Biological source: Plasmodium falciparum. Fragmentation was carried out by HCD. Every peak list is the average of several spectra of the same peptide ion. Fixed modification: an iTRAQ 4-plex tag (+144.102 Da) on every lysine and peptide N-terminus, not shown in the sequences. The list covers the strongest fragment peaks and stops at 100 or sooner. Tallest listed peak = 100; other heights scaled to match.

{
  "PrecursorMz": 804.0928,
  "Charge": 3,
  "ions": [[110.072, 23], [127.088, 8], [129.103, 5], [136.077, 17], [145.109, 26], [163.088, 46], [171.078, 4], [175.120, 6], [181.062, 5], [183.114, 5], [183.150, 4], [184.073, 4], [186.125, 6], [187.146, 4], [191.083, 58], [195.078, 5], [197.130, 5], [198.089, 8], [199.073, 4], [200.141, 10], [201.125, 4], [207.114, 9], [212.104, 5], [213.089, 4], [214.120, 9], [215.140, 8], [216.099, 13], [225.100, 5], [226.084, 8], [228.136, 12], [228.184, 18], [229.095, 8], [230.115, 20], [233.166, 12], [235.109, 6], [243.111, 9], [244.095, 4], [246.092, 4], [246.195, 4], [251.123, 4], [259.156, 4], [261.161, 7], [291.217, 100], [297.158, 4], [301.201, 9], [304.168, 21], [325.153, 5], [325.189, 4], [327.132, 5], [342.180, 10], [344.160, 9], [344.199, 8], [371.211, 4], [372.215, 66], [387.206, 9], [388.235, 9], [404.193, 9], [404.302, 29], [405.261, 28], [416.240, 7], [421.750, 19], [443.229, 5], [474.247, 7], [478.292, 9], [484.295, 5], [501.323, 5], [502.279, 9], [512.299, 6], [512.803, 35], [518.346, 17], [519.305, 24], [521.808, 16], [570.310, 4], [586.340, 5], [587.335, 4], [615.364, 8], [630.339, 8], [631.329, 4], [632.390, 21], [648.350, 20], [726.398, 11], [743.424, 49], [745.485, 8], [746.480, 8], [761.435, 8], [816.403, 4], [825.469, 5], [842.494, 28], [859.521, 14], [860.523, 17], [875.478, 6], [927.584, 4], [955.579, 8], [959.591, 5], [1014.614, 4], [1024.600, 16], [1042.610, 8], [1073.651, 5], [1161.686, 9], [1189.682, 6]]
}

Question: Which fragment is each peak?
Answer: y1 291.217, y2 405.261, y3 519.305, y4 648.350, y5 761.435, y6 875.478, b2 416.240, b5 743.424, b5++ 372.215, b6 842.494, b6++ 421.750, b7 955.579, b7++ 478.292, b8 1042.610, b8++ 521.808, b9 1189.682, y3-NH3 502.279, y4-H2O 630.339, b3-NH3 512.299, b5-NH3 726.398, b6-NH3 825.469, b8-H2O 1024.600, b8-H2O++ 512.803, b9-H2O++ 586.340, a7 927.584, a8 1014.614, a9 1161.686, IS-H2O internal 183.114, NT-H2O internal 198.089, NL-CO internal 200.141, IS internal 201.125, SF-CO internal 207.114, NT internal 216.099, EN-H2O internal 226.084, NL internal 228.136, NN internal 229.095, SF internal 235.109, EN internal 244.095, MN internal 246.092, NTNL internal 443.229, RIVD internal 484.295, intact tag 145.109

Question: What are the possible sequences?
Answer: DRIVDVISFMNTNLENNK - confident, 99%

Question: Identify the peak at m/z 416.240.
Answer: For m/z 416.240, the assignment is b2: the first 2 residues (DR), charge 1+.

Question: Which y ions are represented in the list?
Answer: y1, y2, y3, y4, y5 and y6.

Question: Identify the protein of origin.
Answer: Adenylosuccinate synthetase (Adss, Q8IDF6), residues 207 to 224.

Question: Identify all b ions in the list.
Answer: b2, b5, b6, b7, b8 and b9.